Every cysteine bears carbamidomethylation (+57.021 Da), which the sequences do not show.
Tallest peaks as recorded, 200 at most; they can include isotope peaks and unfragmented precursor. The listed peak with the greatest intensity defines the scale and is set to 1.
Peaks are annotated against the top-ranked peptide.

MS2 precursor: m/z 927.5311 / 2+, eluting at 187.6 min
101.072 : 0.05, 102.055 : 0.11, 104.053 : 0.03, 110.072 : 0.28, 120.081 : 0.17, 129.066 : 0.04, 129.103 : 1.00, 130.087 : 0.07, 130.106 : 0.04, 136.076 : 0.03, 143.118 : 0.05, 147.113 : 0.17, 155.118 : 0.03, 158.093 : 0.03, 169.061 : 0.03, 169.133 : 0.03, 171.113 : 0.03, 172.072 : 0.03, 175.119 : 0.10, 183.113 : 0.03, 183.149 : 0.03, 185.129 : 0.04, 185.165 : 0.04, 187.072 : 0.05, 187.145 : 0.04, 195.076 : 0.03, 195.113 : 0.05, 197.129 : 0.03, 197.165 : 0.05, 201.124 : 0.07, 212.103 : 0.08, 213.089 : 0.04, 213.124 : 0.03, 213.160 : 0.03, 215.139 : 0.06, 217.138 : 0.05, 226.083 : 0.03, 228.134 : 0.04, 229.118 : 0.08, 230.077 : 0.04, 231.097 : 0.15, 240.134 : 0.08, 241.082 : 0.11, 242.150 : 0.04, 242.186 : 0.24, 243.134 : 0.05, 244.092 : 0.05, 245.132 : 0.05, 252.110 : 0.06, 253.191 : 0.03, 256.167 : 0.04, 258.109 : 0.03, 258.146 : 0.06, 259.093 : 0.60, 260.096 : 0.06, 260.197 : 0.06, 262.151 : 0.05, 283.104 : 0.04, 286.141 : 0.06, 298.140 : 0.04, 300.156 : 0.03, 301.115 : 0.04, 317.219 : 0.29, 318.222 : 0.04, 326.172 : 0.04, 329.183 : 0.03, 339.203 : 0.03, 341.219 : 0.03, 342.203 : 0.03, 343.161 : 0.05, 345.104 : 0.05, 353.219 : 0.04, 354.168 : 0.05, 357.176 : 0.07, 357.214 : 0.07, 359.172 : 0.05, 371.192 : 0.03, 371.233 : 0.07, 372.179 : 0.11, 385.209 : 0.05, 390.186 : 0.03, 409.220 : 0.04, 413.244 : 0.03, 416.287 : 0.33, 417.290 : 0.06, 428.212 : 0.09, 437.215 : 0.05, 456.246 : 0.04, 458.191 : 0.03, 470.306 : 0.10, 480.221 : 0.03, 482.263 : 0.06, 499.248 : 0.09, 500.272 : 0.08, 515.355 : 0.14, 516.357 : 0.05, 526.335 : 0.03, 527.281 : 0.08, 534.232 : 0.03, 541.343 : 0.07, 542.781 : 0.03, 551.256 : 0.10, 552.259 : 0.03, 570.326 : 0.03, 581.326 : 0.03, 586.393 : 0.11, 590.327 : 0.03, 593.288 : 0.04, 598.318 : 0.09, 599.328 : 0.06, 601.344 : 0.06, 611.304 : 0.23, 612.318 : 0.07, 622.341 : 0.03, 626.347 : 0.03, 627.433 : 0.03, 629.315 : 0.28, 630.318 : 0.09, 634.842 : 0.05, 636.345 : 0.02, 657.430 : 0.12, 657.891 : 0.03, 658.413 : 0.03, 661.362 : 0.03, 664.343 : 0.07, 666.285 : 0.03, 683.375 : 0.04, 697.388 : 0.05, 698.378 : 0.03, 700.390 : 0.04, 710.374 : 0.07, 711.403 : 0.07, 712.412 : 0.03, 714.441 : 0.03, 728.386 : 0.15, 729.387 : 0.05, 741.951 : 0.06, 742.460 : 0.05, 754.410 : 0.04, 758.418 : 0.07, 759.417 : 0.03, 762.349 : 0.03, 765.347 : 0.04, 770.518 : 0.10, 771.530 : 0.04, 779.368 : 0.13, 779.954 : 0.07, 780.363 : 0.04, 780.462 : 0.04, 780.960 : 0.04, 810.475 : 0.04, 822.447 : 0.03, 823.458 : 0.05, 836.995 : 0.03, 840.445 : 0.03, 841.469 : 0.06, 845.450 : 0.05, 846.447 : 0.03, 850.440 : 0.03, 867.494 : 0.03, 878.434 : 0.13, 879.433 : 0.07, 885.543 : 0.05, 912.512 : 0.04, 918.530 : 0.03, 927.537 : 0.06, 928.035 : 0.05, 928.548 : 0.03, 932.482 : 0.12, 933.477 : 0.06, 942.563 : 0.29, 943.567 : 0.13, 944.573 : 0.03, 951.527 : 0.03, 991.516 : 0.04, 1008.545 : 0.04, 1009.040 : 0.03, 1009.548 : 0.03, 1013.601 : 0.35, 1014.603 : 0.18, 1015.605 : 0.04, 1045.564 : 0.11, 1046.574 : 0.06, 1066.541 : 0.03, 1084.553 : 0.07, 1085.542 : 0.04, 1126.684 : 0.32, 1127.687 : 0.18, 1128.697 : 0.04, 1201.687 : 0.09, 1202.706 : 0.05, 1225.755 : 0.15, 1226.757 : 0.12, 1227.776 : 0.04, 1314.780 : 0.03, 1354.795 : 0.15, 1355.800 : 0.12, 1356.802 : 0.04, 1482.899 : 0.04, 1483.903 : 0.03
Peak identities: y1-H2O at 129.103; b2 at 259.093; y11 at 1013.601; y4 at 416.287; y12 at 1126.684; y3 at 317.219; y10 at 942.563; b5 at 629.315; y2-H2O at 242.186; b5-H2O at 611.304; y11 isotope at 1014.603; y12 isotope at 1127.687; y1 at 147.113; y14 at 1354.795; b6 at 728.386; y13 at 1225.755; a2 at 231.097; y5 at 515.355; y10 isotope at 943.567; y7 at 657.430; y14 isotope at 1355.800; y13 isotope at 1226.757; b2-H2O at 241.082; a1 at 102.055; b3 at 372.179; y6 at 586.393; y8 at 770.518; b5 isotope at 630.318; int. KE-H2O at 240.134; int. EV at 229.118; b4 at 500.272; y1-NH3 at 130.087; int. EV-CO at 201.124; int. LAGD at 357.176; int. KEV at 357.214; b10 at 1084.553; b6-H2O at 710.374; int. KE at 258.146; y2 at 260.197; b7 at 841.469; y15^2+ at 741.951; b4-H2O at 482.263; b2 isotope at 260.096; y4 isotope at 417.290; int. EI-CO at 215.139; p^2+ at 927.537; int. GDI at 286.141; y15^2+ isotope at 742.460; b3-H2O at 354.168; b12^2+ at 634.842; p^2+ isotope at 928.035; int. AGD at 244.092; int. AV-CO at 143.118; b7-H2O at 823.458; b6 isotope at 729.387; y9 at 885.543; int. EI at 243.134; int. AG-CO at 101.072; y5 isotope at 516.357; y1-H2O isotope at 130.106; y12 2nd isotope at 1128.697; b8 at 912.512; int. IAA at 256.167; a6 at 700.390; int. LA at 185.129; y15 at 1482.899; y3 isotope at 318.222; y11 2nd isotope at 1015.605; int. LAG at 242.150; y14 2nd isotope at 1356.802; int. VL-CO at 185.165; int. AG at 129.066; int. AV at 171.113; int. VLAG at 341.219; b10-H2O at 1066.541; y15 isotope at 1483.903; int. KEV-H2O at 339.203; y10 2nd isotope at 944.573; p-H2O^2+ at 918.530; int. DIA at 300.156; int. EVL at 342.203; int. VL at 213.160; b10^2+ at 542.781; int. DIAA at 371.192
Suggested sequence: EEIKEVLAGDIAAVVGLK [almost certain]
Chemical formula: C83H144N20O27
Error: -1.8 ppm
Share of listed intensity explained: 61%
Backbone bonds with an ion: 16 of 17
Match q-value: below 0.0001
Protein: Elongation factor G 1 (fusA1, Q7WRC7)
Residues: 370-387
Organism: Bordetella bronchiseptica
Order not shown by the fragments: none

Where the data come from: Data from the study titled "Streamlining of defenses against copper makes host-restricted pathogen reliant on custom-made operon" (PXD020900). Organism: Bordetella bronchiseptica. The digest was prepared with trypsin. Recorded on Q Exactive.